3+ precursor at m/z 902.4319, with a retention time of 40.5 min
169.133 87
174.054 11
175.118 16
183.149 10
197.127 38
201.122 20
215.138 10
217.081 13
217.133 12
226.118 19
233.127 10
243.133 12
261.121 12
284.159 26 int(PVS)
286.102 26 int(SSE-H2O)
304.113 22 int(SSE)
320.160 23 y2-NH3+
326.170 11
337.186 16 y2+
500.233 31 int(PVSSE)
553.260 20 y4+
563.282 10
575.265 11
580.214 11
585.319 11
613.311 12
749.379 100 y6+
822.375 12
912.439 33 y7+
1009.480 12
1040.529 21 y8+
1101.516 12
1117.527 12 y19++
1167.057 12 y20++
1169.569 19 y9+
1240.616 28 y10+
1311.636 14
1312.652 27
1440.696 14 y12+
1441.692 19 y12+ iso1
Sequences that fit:
1. AGFPVSSEIETFEAAEKYPVSEW(kyn)K: 0.40
2. other: 0.60

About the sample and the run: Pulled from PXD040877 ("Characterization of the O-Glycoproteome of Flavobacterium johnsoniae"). In terms of species, the sample is from Flavobacterium johnsoniae UW101. Proteins were proteolysed with trypsin. Spectra from Orbitrap Fusion Lumos.